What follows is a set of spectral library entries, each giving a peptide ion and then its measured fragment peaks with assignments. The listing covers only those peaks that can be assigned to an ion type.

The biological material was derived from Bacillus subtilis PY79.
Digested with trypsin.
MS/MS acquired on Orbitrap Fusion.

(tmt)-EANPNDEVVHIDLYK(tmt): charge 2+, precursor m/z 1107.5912
110.07 275 imm H
212.10 58 int NP
223.16 111 int HI-CO
230.17 949 intact tag
237.14 44 int VH
245.08 30 int DE
251.15 82 int HI
327.13 137 int PND
331.22 332 a1
359.21 621 b1
366.18 122 int HID
376.28 524 y1
402.26 193 a2
430.25 515 b2
456.17 191 int PNDE
465.25 117 int EVVH
479.26 76 int HIDL
516.30 317 a3
539.34 399 y2
544.29 999 b3
555.24 124 int PNDEV
641.35 61 b4
652.42 629 y3
654.31 41 int PNDEVV
727.40 30 a5
755.39 97 b5
767.45 462 y4
853.39 97 b6-NH3
870.42 661 b6
880.53 305 y5
971.46 63 a7
982.43 105 b7-NH3
999.46 689 b7
1017.59 450 y6
1070.53 119 a8
1081.51 106 b8-NH3
1098.53 394 b8
1116.66 129 y7
1169.61 31 a9
1197.59 296 b9
1306.66 47 a10
1334.65 67 b10
1344.77 71 y9
Confidence: high, 99%

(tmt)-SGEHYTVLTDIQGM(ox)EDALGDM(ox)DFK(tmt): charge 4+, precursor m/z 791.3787
101.07 30 imm Q
102.05 26 imm E
110.07 120 imm H
120.08 57 imm F
136.08 134 imm Y
199.07 34 int TD-H2O
201.12 18 int TV
205.06 30 int GM(ox)
217.08 17 int TD
230.17 324 intact tag
245.08 21 int ED
263.07 37 int DM(ox)
286.14 20 int LGD
316.10 29 int GM(ox)E-H2O
320.09 19 int GDM(ox)
334.11 19 int GM(ox)E
376.28 467 y1
523.35 348 y2
638.37 209 y3
721.41 84 y4-CH4SO
785.41 32 y4
836.44 43 y5-CH4SO
886.43 28 b6-H2O
893.46 241 y6-CH4SO
900.43 25 y5
904.44 80 b6
957.46 89 y6
975.51 47 a7
1003.51 139 b7
1006.54 32 y7-CH4SO
1088.60 35 a8
1116.59 143 b8
1217.64 64 b9
1314.66 115 b10-H2O
1332.67 999 b10
1417.76 73 a11
1427.75 37 b11-H2O
1445.75 198 b11
1555.80 32 b12-H2O
1613.80 53 b13-NH3
1630.83 207 b13
1957.94 22 b16-CH4SO
Confidence: high, 99%

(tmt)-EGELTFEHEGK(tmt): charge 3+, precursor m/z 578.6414
102.05 98 imm E
110.07 734 imm H
120.08 420 imm F
187.14 24 int LT-CO
215.14 23 int LT
221.13 31 int TF-CO
230.17 466 intact tag
239.11 72 int EH-CO
243.13 25 int EL
249.10 127 int EH-H2O
249.12 29 int TF
267.11 178 int EH
277.12 27 int FE
331.22 30 a1
359.21 95 b1
376.28 316 y1
405.72 26 y5-H2O++
416.24 75 b2
433.30 943 y2
515.23 22 int TFEH
517.28 116 a3
527.27 25 b3-H2O
544.33 114 y3-H2O
545.28 669 b3
562.34 999 y3
630.37 195 a4
651.32 20 b9++
658.36 545 b4
699.40 701 y4
731.42 109 a5
741.40 503 b5-H2O
759.41 800 b5
810.43 54 y5-H2O
828.44 132 y5
878.49 223 a6
888.47 131 b6-H2O
906.48 363 b6
975.51 87 y6
1007.53 229 a7
1017.52 19 b7-H2O
1035.52 635 b7
1076.56 30 y7
1172.58 95 b8
1358.64 22 b10
Confidence: high, 99%